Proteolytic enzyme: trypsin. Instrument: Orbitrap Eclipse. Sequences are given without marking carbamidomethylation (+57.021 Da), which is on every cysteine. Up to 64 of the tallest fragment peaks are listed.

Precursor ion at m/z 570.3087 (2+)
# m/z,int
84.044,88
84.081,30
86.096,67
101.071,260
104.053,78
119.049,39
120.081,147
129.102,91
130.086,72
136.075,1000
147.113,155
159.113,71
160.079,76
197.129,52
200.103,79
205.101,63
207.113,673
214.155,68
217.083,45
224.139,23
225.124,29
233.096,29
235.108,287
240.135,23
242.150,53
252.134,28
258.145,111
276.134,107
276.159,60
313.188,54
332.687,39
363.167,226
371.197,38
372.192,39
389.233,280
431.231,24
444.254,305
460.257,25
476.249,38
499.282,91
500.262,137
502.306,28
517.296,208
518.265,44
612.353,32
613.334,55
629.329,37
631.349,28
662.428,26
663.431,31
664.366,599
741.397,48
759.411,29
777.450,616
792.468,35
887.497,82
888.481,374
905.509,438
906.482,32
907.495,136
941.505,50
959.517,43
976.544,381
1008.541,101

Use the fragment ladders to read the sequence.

The neutral mass is 1138.603 Da for the 2+ precursor at m/z 570.3087.

y series, reading in from the C-terminus, initial value water plus a proton (19.018):
y1 147.113: +128.095 = K
y2 276.159: +129.046 = E
y4 517.296: +241.137 = a gap that could be L/I + Q
y5 664.366: +147.070 = F
y6 777.450: +113.084 = L/I
y7 905.509: +128.059 = Q
y8 976.544: +71.035 = A
Final y -> MH+: 163.07 = Y

b series, N-terminal end first, starting from the mass of a proton (1.007):
b2 235.108: +234.101 = a gap that could be A + Y, or F + S, or H + P
b3 363.167: +128.059 = Q
b4 476.249: +113.082 = L/I

These steps get as far as YAQLF(241.137 Da)EK, leaving the gaps open. I and L are not distinguished.

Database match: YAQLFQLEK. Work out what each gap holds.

QL accounts for the 241.137 gap (calc. 241.143).
Calculated mass 1138.602 Da; observed 1138.603 Da.

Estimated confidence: 99%
Fragment ions: y1 = 147.113; y2 = 276.159; y4 = 517.296; y5 = 664.366; y5(2+) = 332.687; y6 = 777.450; y7 = 905.509; y8 = 976.544; b2 = 235.108; b3 = 363.167; b4 = 476.249; y1-H2O = 129.102; y1-NH3 = 130.086; y2-H2O = 258.145; y4-H2O = 499.282; y7-H2O = 887.497; y7-NH3 = 888.481; y7-H2O(2+) = 444.254; y8-NH3 = 959.517; a2 = 207.113; internal AQ = 200.103; internal QL-CO = 214.155; internal QL = 242.150; internal FQ = 276.134; internal AQL = 313.188; internal AQLF = 460.257; internal LFQL = 502.306; imm. E-H2O = 84.044; imm. K-NH3 = 84.081; imm. L/I = 86.096; imm. Q = 101.071; imm. F = 120.081; imm. Y = 136.075